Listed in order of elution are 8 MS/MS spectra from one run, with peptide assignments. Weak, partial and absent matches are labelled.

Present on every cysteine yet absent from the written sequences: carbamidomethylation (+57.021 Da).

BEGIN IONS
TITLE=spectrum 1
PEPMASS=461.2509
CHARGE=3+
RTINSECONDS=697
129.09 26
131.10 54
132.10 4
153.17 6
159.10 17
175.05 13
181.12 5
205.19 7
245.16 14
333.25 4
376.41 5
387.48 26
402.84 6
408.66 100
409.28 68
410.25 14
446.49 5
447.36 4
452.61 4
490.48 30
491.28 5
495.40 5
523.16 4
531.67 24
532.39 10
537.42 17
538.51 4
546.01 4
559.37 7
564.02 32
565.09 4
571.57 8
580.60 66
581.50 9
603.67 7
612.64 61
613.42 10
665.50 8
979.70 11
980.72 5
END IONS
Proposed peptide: SAPM[+15.9949]SGGIKKPHR
Confidence in the match: firm
Order not fixed by the main ion series: S1-A2, S5-I8, P11-H12
Marked peaks:
- 131.10: a2
- 159.10: b2
- 175.05: y1
- 205.19: y3^2
- 333.25: y5^2
- 376.41: y10^3
- 408.66: y11^3
- 409.28: y3
- 410.25: y3 isotope
- 490.48: y9^2
- 537.42: y4
- 538.51: y4 isotope
- 564.02: y10^2
- 612.64: y11^2
- 665.50: y5
- 979.70: y9
- 980.72: y9 isotope

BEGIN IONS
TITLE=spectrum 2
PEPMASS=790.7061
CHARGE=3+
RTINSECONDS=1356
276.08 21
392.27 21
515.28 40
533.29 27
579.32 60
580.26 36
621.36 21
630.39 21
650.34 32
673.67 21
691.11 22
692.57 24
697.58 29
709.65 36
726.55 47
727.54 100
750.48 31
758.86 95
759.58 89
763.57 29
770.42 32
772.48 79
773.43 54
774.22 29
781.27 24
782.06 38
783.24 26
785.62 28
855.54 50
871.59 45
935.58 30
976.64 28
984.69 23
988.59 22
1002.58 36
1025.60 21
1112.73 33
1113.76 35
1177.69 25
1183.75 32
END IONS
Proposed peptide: SRQENEDEAQASGLSAASQHVR
Confidence in the match: good
Order not fixed by the main ion series: S1-E4, N5-E8, A9-Q10, G13-L14, S15-A16, A17-R22
Marked peaks:
- 673.67: b12^2
- 697.58: y6
- 855.54: y8
- 935.58: y18^2
- 988.59: b8
- 1025.60: y10
- 1112.73: y11
- 1183.75: y12

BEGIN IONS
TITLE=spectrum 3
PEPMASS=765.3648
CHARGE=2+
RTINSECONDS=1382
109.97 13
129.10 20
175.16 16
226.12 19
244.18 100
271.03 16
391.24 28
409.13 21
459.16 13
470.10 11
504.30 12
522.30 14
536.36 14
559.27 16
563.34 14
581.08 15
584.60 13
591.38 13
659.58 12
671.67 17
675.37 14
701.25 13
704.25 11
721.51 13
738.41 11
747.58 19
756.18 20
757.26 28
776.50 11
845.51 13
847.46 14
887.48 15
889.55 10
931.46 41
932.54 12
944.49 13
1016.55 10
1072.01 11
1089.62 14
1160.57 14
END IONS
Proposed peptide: VGAAAAGTPGVDSDADR
Confidence in the match: good
Order not fixed by the main ion series: V1-A5, G7-T8, P9-D12, S13-D16
Marked peaks:
- 129.10: a2
- 175.16: y1
- 459.16: y4-NH3
- 563.34: y5
- 581.08: y12^2
- 931.46: y9
- 932.54: y9 isotope
- 1089.62: y11
- 1160.57: y12

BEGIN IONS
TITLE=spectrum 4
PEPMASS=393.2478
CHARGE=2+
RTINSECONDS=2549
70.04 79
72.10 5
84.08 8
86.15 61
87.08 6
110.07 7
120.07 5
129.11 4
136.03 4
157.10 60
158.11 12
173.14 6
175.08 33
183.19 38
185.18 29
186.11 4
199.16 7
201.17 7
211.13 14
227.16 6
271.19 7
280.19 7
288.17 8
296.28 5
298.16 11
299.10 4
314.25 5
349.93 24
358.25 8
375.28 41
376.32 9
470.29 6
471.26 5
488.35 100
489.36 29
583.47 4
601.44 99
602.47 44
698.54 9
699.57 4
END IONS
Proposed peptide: SPLLSLR
Confidence in the match: firm
Order not fixed by the main ion series: none
Marked peaks:
- 70.04: imm(P)
- 86.15: imm(L/I)
- 157.10: a2
- 175.08: y1
- 185.18: b2
- 271.19: y2-NH3
- 280.19: b3-H2O
- 288.17: y2
- 298.16: b3
- 349.93: y6^2
- 358.25: y3-NH3
- 375.28: y3
- 376.32: y3 isotope
- 488.35: y4
- 489.36: y4 isotope
- 601.44: y5
- 602.47: y5 isotope
- 698.54: y6
- 699.57: y6 isotope

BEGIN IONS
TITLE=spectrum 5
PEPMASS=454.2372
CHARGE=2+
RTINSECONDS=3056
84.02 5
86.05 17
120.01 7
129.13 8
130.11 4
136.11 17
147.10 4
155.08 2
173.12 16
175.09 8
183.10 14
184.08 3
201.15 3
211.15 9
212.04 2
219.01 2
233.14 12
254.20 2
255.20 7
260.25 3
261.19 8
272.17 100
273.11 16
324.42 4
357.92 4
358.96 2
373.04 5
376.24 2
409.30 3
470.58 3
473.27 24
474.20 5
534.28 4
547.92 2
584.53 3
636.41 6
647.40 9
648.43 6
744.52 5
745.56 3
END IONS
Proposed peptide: YPLFDPR
Confidence in the match: firm
Order not fixed by the main ion series: F4-D5
Marked peaks:
- 86.05: imm(L/I)
- 120.01: imm(F)
- 175.09: y1
- 233.14: a2
- 254.20: y2-H2O
- 255.20: y2-NH3
- 261.19: b2
- 272.17: y2
- 534.28: y4
- 636.41: b5
- 647.40: y5
- 744.52: y6
- 745.56: y6 isotope

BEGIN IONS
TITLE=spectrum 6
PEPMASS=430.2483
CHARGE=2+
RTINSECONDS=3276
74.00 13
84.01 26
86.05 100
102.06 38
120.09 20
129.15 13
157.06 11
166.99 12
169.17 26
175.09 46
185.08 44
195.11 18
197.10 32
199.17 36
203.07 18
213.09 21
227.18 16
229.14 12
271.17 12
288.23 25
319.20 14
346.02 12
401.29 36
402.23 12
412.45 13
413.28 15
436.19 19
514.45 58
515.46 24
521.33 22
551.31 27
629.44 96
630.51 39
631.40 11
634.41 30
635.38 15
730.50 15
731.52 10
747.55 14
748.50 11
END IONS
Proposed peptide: TELDLIR
Confidence in the match: tentative
Next best: TEIDLIR, tentative
The I/L forms fit the peaks equally well.
Marked peaks for the leading candidate:
- 74.00: a1
- 86.05: imm(L/I)
- 157.06: y1-H2O
- 175.09: y1
- 203.07: a2
- 213.09: b2-H2O
- 271.17: y2-NH3
- 288.23: y2
- 401.29: y3
- 402.23: y3 isotope
- 629.44: y5
- 630.51: y5 isotope

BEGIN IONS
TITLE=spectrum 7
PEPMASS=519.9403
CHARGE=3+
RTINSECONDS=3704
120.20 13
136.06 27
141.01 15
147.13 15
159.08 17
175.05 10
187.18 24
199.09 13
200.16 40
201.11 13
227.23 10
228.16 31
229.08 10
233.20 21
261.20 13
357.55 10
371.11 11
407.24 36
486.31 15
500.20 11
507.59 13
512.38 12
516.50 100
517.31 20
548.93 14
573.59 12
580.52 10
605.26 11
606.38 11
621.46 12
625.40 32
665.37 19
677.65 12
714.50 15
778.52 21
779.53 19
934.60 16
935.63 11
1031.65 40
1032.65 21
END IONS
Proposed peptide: ADLNLPGYGHIPYK
Confidence in the match: good
Order not fixed by the main ion series: A1-D2, L3-L5, G7-Y8, G9-I11, P12-Y13
Marked peaks:
- 136.06: imm(Y)
- 147.13: y1
- 159.08: a2
- 187.18: b2
- 407.24: y3
- 516.50: y9^2
- 714.50: y6
- 934.60: y8
- 935.63: y8 isotope
- 1031.65: y9
- 1032.65: y9 isotope

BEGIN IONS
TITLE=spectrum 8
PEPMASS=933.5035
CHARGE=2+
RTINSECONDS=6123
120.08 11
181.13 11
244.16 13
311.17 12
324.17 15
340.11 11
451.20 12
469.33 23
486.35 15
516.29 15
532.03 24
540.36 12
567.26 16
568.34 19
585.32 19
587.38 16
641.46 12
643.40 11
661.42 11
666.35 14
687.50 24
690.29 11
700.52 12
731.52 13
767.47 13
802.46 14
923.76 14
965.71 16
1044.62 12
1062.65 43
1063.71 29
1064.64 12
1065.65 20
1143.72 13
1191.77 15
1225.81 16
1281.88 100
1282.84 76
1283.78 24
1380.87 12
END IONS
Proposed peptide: GGDQGAVPEEILLALAGQK
Confidence in the match: good
Order not fixed by the main ion series: G1-A6, P8-L12, L15-K19
Marked peaks:
- 340.11: b4-H2O
- 469.33: b6-NH3
- 486.35: b6
- 516.29: y5
- 567.26: b7-H2O
- 568.34: b7-NH3
- 585.32: b7
- 587.38: y6
- 641.46: y12^2
- 700.52: y7
- 1281.88: y12
- 1282.84: y12 isotope
- 1380.87: y13

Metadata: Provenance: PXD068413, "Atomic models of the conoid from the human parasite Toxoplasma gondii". Sample organism: Toxoplasma gondii. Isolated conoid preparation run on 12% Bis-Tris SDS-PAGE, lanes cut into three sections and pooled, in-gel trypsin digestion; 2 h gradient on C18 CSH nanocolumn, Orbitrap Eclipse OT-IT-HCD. The digestion used trypsin. The measurements were made on Orbitrap Eclipse. Fragment tolerance: 0.5 m/z.